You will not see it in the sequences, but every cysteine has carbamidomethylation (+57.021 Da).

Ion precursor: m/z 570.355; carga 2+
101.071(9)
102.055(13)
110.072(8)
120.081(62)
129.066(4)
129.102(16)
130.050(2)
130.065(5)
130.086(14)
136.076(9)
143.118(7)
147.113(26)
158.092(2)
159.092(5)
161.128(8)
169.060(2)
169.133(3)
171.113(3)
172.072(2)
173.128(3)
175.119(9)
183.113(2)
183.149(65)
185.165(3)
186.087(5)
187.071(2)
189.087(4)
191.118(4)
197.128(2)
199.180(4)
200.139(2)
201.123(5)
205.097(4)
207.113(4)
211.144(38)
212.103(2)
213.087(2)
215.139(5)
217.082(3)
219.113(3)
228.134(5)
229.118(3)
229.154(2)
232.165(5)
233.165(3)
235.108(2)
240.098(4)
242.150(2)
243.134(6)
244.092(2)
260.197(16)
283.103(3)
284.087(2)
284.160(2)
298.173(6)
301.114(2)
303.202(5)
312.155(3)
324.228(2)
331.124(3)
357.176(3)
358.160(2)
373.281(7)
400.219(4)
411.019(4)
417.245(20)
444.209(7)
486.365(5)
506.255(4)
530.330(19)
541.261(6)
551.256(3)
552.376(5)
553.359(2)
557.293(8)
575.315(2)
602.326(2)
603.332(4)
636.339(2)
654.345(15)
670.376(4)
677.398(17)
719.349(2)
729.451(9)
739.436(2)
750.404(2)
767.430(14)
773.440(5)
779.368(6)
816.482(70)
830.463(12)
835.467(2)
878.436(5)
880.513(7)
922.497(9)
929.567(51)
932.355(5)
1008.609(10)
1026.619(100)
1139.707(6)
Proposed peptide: IPLSNEIILK
Reliability: confident, 99%
Close rivals: nothing close
Molecular formula: C53H94N12O15; Calculated mass: 1138.6962 Da; Bonds covered: 8 of 9; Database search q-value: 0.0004
Annotated peaks: y1 147.113, y2 260.197, y3 373.281, y4 486.365, y6 729.451, y7 816.482, y8 929.567, y9 1026.619, b2 211.144, b3 324.228, b6 654.345, b7 767.430, b8 880.513, y1-H2O 129.102, y1-NH3 130.086, y9-H2O 1008.609, b6-H2O 636.339, b7-NH3 750.404, a2 183.149, a7 739.436, parent 1139.707, internal-LS-CO 173.128, internal-LS-H2O 183.113, internal-LS 201.123, internal-EI-CO 215.139, internal-EI 243.134, internal-NE 244.092, internal-PLS 298.173, internal-SNE 331.124, internal-NEI 357.176, internal-LSNE 444.209, internal-PLSNE 541.261, Imm-E 102.055

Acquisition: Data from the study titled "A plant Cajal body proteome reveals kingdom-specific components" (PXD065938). Sample species: Nicotiana benthamiana. Recorded for this sample: material: leaf; extract: streptavidin-enriched biotinylated proteins; treatment: biotin labelling; method: Q Exactive HF, top7; pooled peak list. The proteins were cleaved with trypsin. Note that fragments of known charge are reported as if singly charged.